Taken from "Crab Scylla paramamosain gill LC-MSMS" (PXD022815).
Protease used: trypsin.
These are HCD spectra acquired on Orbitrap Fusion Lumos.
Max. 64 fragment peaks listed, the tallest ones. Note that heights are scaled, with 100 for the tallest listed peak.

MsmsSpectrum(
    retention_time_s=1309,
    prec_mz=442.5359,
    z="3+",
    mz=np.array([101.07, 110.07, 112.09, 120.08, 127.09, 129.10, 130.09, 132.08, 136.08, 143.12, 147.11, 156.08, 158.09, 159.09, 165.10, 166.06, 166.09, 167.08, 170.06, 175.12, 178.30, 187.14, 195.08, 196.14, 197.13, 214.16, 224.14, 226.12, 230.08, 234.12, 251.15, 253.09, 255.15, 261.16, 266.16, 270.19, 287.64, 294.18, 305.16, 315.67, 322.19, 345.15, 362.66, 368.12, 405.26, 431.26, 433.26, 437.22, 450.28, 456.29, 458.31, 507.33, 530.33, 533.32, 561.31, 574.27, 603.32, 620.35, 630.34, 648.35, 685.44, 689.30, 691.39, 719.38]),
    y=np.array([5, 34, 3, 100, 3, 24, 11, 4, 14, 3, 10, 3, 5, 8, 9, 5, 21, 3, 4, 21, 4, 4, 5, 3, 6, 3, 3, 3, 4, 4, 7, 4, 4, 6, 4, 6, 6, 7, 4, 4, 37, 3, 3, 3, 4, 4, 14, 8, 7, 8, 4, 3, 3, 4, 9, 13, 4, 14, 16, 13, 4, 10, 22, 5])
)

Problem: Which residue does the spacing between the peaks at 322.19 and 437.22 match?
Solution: Delta = 115.03; match: aspartate (D) (residue mass 115.03).

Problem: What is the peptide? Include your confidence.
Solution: FQM(ox)TLN(deam)HDFR, probability 99%

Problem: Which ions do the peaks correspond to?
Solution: 120.08 is imm. F, 322.19 is y2, 110.07 is imm. H, 175.12 is y1, 574.27 is y4, 689.30 is y5, 437.22 is y3, 287.64 is y4++, 158.09 is y1-NH3, 101.07 is imm. Q, 305.16 is y2-NH3, 253.09 is N(deam)H internal, 112.09 is imm. R-NH3, 345.15 is y5++, 368.12 is N(deam)HD internal